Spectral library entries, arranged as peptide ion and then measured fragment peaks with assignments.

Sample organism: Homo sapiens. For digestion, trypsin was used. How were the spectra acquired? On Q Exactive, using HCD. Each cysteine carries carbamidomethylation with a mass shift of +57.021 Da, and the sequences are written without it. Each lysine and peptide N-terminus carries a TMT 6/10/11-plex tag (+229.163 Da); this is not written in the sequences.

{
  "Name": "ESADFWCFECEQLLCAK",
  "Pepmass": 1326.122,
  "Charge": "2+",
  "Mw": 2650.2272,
  "m_z": [138.055, 168.065, 188.160, 204.087, 230.170, 331.218, 359.212, 376.276, 378.181, 418.251, 437.151, 446.245, 447.313, 489.286, 517.281, 607.344, 632.309, 720.427, 751.381, 779.377, 810.577, 833.513, 937.460, 961.579, 965.457, 996.446, 1027.630, 1090.609, 1125.488, 1250.644, 1272.557, 1318.627, 1380.677, 1402.597, 1415.930, 2121.664, 2145.222, 2154.616, 2534.320, 2608.370],
  "abundance": [23, 13, 5, 18, 54, 5, 22, 27, 4, 4, 5, 16, 22, 5, 12, 45, 100, 32, 13, 28, 4, 21, 6, 5, 15, 5, 5, 5, 17, 7, 5, 4, 4, 5, 5, 5, 5, 5, 5, 5],
  "ann": ["", "", "", "", "cleaved tag", "a1", "b1", "y1", "", "a2", "int CFE", "b2", "y2", "a3", "b3", "y3", "b4", "y4", "a5", "b5", "", "y5", "a6", "y6", "b6", "", "", "y7", "b7", "y8", "b8", "", "", "", "", "", "", "", "", ""]
}
Probability correct: 99%

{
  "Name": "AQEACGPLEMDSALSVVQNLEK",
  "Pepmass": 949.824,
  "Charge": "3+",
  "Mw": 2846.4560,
  "m_z": [183.149, 228.134, 230.170, 268.165, 301.207, 316.096, 340.187, 349.687, 376.276, 378.198, 397.208, 423.702, 429.266, 472.229, 487.307, 505.318, 514.773, 528.771, 558.308, 586.254, 593.292, 618.402, 629.346, 732.446, 761.382, 789.376, 828.387, 842.493, 843.478, 846.398, 860.504, 959.572, 1028.542, 1056.534, 1058.639, 1145.673, 1185.577, 1258.758, 1316.617, 1431.644],
  "abundance": [12, 6, 32, 6, 6, 11, 22, 6, 49, 14, 13, 12, 11, 26, 6, 47, 12, 16, 27, 6, 17, 26, 41, 38, 12, 56, 7, 7, 17, 100, 29, 42, 12, 40, 12, 23, 44, 7, 9, 10],
  "ann": ["", "int VQ", "cleaved tag", "int GPL", "b1", "", "int PLE", "", "y1", "", "int GPLE", "", "b2", "", "y2-H2O", "y2", "", "", "b3", "int PLEMD", "", "y3", "b4", "y4", "a5", "b5", "b6-H2O", "y5-H2O", "y5-NH3", "b6", "y5", "y6", "a8", "b8", "y7", "y8", "b9", "y9", "b10", "b11"]
}
Probability correct: 99%

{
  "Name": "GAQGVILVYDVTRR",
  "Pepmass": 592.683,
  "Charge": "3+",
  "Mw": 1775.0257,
  "m_z": [120.081, 136.076, 158.092, 175.119, 230.170, 266.172, 285.010, 321.692, 355.069, 358.230, 378.166, 393.233, 405.216, 454.752, 486.287, 492.302, 514.310, 531.336, 543.309, 605.386, 614.382, 629.336, 642.377, 653.328, 749.394, 755.461, 768.452, 792.399, 809.422, 809.958, 810.471, 811.459, 865.474, 868.546, 891.470, 908.492, 1004.556, 1026.565, 1027.563, 1030.567],
  "abundance": [7, 20, 7, 63, 24, 36, 12, 9, 13, 12, 6, 9, 8, 11, 16, 9, 10, 9, 82, 13, 32, 11, 100, 7, 7, 64, 11, 17, 13, 15, 13, 10, 6, 19, 16, 6, 9, 7, 12, 9],
  "ann": ["", "imm Y", "y1-NH3", "y1", "cleaved tag", "y4^2+", "", "", "", "b2", "int VYD", "", "y6^2+", "y7^2+", "b3", "", "y4-NH3", "y4", "b4", "", "a5", "y5-NH3", "b5", "", "", "b6", "", "y6-NH3", "y6", "", "", "", "", "b7", "y7-NH3", "y7", "y8-NH3", "", "", ""]
}
Probability correct: 99%

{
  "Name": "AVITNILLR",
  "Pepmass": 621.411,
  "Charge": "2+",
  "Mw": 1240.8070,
  "m_z": [120.081, 136.076, 158.092, 175.119, 188.160, 200.140, 214.119, 230.170, 248.181, 271.176, 273.212, 301.207, 329.182, 372.281, 376.275, 399.907, 400.276, 401.285, 451.807, 465.805, 513.362, 516.329, 530.326, 572.361, 584.859, 596.396, 598.856, 614.408, 685.446, 710.441, 728.451, 784.512, 813.542, 841.535, 941.615, 954.619, 1012.653, 1083.689, 1084.688, 1087.697],
  "abundance": [18, 13, 14, 82, 10, 11, 8, 100, 25, 15, 21, 47, 11, 12, 28, 9, 44, 12, 15, 34, 36, 28, 62, 13, 26, 10, 29, 23, 20, 12, 93, 9, 9, 46, 28, 16, 23, 43, 56, 47],
  "ann": ["", "", "y1-NH3", "y1", "", "", "", "cleaved tag", "", "y2-NH3", "a1", "b1", "int ITN", "a2", "", "", "b2", "y3", "", "", "b3", "", "", "", "", "b4-H2O", "", "b4", "", "b5-H2O", "b5", "", "a6", "b6", "y8", "b7", "", "", "", ""]
}
Probability correct: 99%

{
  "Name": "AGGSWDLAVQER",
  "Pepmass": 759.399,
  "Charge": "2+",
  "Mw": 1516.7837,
  "m_z": [158.092, 173.150, 175.119, 188.160, 228.135, 230.170, 248.180, 273.212, 287.134, 301.207, 304.161, 358.228, 376.276, 397.183, 398.168, 415.193, 415.250, 432.220, 502.282, 555.305, 602.327, 660.365, 715.410, 803.388, 813.411, 847.202, 888.476, 916.471, 962.459, 987.509, 1086.580, 1214.640, 1217.587, 1288.629, 1342.649, 1345.662, 1359.659, 1360.666, 1363.675, 1422.475],
  "abundance": [12, 5, 57, 11, 5, 90, 20, 14, 7, 24, 6, 14, 12, 13, 12, 14, 6, 14, 12, 16, 5, 6, 93, 100, 10, 5, 5, 30, 12, 34, 19, 6, 25, 21, 5, 6, 26, 32, 43, 5],
  "ann": ["y1-NH3", "", "y1", "", "int VQ", "cleaved tag", "", "a1", "y2-NH3", "b1", "y2", "b2", "", "", "", "y3-NH3", "b3", "y3", "b4", "", "y5", "", "y6", "b6", "y7-NH3", "", "a7", "b7", "", "b8", "b9", "b10", "y11", "", "", "", "", "", "", ""]
}
Probability correct: 99%